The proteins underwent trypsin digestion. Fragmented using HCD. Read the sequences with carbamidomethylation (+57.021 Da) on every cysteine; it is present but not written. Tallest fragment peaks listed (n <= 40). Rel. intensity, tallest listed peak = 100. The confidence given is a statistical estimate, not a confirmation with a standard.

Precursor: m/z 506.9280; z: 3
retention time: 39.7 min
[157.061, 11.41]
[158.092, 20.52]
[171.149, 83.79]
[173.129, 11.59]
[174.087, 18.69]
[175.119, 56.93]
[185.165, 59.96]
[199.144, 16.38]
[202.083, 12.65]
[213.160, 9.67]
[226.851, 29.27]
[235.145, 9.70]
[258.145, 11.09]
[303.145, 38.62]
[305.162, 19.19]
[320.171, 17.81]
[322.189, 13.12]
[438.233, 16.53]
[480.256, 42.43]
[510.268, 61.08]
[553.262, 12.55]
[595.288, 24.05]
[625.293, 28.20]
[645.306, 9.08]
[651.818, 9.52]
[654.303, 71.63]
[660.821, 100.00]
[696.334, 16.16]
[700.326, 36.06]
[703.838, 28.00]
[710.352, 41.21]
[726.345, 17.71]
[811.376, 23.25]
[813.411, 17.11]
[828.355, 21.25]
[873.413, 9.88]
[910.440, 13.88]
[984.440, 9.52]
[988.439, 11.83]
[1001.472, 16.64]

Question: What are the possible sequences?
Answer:
#1 VVYRQFTDSTFR, probability 99%

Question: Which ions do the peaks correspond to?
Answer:
y1-NH3	158.092
a2	171.149
y1	175.119
b2	199.144
y2-NH3	305.162
int YR	320.171
y2	322.189
y4	510.268
y5	625.293
y10-H2O^2	651.818
y10^2	660.821
y11^2	710.352
y6	726.345
y7	873.413
y8-NH3	984.440
y8	1001.472

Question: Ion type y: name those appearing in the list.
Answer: y1, y2, y4, y5, y6, y7, y8, y10 and y11.

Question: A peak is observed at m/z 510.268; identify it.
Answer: Peak at m/z 510.268, assigned y4: the last 4 residues (STFR), charge 1+.

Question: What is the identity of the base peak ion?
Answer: mz=660.821; ion=y10^2; description=the last 10 residues (YRQFTDSTFR), charge 2+